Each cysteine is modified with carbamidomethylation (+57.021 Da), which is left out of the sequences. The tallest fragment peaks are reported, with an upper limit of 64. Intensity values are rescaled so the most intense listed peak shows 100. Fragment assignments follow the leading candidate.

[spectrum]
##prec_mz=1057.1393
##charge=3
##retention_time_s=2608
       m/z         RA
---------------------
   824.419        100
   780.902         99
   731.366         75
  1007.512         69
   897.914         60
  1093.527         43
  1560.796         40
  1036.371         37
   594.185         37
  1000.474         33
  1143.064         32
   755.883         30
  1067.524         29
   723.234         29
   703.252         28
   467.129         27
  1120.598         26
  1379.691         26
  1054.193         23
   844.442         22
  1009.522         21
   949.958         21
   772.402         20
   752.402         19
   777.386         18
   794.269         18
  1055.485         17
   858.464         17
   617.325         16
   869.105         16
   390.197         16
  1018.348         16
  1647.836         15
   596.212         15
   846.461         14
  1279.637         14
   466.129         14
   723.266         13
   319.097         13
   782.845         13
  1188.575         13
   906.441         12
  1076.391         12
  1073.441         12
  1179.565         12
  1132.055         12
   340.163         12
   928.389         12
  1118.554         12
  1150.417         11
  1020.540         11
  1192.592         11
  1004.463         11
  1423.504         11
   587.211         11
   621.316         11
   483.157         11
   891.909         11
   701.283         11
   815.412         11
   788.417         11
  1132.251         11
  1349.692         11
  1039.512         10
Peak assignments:
* 319.10 = b2+
* 340.16 = int PNQ
* 390.20 = y3+
* 466.13 = b3+
* 594.19 = b4+
* 617.33 = y5+
* 723.23 = b5+
* 731.37 = y6+
* 780.90 = y13++
* 794.27 = b6+
* 815.41 = y14-H2O++
* 824.42 = y14++
* 844.44 = y7+
* 1007.51 = y8+
* 1018.35 = b8-H2O+
* 1036.37 = b8+
* 1067.52 = y20++
* 1120.60 = y9+
* 1150.42 = b10+
* 1179.57 = y22-H2O++
* 1188.58 = y22++
* 1349.69 = y11+
* 1423.50 = b13+
* 1560.80 = y13+
* 1647.84 = y14+
ID: (ac)-M(ox)EM(ox)QEANQGGGSEVSPNQTIYINNLNEK
Confidence: secure, 99%
Modified residues: acetylation on the N-terminus, oxidation on M1 and oxidation on M3
Molecular formula: C129H205N37O52S2
Matched intensity: 51%
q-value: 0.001
Protein match: U1 small nuclear ribonucleoprotein A (U1A, Q39244)
Residues: 1-28
Precursor neutral mass: 3168.396 Da

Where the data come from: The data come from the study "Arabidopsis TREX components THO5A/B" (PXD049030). Sampled organism(s): Arabidopsis thaliana. Recorded for this sample: material: cultured cells; extract: IgG affinity purification of GS-tagged protein, in-gel tryptic digest. The peptides come from proteins digested with trypsin. Mass spectrometer: maXis.